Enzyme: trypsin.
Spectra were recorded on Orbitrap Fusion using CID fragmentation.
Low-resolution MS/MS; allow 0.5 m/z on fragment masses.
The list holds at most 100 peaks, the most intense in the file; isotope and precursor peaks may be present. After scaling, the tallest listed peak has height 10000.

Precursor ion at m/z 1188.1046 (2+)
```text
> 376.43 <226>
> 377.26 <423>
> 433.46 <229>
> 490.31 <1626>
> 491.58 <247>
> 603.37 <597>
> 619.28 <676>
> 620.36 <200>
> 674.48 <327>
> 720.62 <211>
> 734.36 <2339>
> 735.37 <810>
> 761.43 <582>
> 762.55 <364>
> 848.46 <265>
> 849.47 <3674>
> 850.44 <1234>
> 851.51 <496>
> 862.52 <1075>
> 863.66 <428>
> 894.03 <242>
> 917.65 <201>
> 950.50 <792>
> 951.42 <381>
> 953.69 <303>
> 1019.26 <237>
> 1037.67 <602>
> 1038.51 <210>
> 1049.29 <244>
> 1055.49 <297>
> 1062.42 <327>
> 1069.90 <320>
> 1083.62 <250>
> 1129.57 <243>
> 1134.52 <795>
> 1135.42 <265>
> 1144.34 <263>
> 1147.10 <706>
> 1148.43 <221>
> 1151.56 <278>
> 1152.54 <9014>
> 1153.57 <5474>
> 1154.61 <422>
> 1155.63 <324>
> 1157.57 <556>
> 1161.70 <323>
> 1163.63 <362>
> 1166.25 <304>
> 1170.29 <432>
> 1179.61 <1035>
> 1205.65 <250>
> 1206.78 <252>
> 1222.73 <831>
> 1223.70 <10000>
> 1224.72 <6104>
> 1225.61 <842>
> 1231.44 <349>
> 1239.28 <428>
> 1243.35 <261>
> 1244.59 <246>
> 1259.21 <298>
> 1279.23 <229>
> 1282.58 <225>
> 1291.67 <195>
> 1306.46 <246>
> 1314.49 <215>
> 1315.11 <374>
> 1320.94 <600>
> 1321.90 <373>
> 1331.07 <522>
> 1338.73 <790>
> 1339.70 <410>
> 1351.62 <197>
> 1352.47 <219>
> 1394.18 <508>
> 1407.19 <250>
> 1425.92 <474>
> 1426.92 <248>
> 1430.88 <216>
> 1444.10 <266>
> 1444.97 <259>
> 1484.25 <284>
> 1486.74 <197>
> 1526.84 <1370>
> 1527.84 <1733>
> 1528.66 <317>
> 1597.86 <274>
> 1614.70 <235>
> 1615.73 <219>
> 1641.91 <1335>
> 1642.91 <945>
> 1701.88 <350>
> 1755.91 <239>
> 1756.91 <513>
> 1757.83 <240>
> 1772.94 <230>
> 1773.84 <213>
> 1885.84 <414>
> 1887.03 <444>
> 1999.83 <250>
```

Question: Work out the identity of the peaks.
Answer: y1 = 376.43, b1 = 377.26, y3 or b2 = 490.31, y4 = 603.37, y5 = 674.48, b4 = 734.36, b4 iso1 = 735.37, y6 = 761.43, y6 iso1 = 762.55, b5 = 849.47, b5 iso1 = 850.44, y7 = 862.52, y7 iso1 = 863.66, b6 = 950.50, b6 iso1 = 951.42, b8-H2O = 1134.52, b8-H2O iso1 = 1135.42, b8 = 1152.54, b8 iso1 = 1153.57, y10-H2O = 1205.65, y10 = 1223.70, y10 iso1 = 1224.72, y11 = 1338.73, y11 iso1 = 1339.70, y13 = 1526.84, b12 = 1614.70, b12 iso1 = 1615.73, y14 = 1641.91, y14 iso1 = 1642.91, b13 = 1701.88, y15 = 1756.91, y15 iso1 = 1757.83, b14 = 1772.94, b14 iso1 = 1773.84

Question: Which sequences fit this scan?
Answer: (+229.16)-FLEDDTSDPTYTSALGGK(+229.16)
Confidence: 0.99

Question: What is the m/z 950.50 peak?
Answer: mz=950.50; ion=b6; description=the first 6 residues (FLEDDT), charge 1+

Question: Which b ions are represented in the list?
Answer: b1, b4, b5, b6, b8, b12, b13 and b14.